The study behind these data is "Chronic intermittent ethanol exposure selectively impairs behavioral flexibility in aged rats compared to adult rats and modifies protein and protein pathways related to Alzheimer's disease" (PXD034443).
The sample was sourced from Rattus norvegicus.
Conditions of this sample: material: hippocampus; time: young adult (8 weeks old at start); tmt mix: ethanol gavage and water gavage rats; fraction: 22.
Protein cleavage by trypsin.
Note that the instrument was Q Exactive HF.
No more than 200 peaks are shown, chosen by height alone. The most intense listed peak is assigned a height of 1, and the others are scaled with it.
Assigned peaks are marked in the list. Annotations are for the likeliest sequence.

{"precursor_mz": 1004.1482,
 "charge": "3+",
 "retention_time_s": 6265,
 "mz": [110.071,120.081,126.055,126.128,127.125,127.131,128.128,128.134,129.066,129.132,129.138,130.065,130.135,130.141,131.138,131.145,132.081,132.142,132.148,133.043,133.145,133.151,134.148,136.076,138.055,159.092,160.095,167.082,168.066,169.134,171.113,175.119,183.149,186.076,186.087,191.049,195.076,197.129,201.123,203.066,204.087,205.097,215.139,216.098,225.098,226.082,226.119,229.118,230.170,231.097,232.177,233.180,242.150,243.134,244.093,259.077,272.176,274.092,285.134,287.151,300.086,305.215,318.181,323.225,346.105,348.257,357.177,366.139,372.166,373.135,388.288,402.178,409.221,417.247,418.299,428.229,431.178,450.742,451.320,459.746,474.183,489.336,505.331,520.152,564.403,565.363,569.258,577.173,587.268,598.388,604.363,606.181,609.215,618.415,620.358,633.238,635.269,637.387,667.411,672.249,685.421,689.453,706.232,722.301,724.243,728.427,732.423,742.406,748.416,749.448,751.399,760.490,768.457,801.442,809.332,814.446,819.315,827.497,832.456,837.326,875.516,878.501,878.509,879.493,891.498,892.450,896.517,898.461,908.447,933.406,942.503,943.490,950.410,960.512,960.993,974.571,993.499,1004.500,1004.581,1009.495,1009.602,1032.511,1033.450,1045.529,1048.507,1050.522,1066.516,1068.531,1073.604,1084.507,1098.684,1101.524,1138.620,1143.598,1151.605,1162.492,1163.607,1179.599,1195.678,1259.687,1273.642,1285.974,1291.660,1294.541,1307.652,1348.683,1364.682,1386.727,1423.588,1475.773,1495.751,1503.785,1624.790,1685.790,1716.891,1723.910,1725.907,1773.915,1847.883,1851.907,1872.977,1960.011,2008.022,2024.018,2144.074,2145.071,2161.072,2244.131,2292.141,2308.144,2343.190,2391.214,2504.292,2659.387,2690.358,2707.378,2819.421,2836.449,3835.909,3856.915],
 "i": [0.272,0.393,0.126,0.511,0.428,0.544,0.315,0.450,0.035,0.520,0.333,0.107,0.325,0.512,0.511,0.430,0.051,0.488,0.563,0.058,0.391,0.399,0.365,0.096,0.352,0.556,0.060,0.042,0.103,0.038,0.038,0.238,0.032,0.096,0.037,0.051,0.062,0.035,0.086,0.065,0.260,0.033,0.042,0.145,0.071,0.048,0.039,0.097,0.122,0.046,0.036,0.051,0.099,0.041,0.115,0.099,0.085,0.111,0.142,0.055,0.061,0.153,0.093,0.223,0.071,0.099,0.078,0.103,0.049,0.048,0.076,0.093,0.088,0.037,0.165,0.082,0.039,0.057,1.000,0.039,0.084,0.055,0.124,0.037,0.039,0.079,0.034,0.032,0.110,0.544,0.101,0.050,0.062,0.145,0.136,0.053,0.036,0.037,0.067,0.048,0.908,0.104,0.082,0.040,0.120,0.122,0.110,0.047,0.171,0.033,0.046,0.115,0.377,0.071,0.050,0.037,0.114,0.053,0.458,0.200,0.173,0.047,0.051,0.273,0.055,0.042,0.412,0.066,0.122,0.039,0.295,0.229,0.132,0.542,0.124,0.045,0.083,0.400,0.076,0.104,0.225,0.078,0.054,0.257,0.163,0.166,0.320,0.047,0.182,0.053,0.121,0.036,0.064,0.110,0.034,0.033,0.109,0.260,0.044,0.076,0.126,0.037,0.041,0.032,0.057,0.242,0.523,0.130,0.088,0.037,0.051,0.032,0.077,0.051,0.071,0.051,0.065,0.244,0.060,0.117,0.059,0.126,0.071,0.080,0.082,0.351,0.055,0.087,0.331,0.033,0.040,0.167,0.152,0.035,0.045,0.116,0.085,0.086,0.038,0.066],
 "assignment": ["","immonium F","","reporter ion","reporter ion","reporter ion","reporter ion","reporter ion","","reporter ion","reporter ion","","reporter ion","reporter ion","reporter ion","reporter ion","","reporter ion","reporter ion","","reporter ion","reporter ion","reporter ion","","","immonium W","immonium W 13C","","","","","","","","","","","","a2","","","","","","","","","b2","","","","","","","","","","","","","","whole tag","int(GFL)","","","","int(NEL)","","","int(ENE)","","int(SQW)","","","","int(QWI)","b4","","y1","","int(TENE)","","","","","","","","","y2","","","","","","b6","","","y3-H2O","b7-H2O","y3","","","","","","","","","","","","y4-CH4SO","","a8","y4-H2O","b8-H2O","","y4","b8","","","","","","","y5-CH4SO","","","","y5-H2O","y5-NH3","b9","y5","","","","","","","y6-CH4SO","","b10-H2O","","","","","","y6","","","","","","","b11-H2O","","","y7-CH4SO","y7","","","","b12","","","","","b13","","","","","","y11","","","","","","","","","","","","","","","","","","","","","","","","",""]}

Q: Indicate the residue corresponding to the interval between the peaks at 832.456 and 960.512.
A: For a gap of 128.056, the match is glutamine (Q), with residue mass 128.059.

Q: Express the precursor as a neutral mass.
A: Applying (m/z − 1.00728) × 3 yields 3009.423 Da.

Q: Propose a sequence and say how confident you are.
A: IDSDSDGFLTENELSQWIQM[Oxidation]SFK[TMTpro]
Chance of being right: 0.99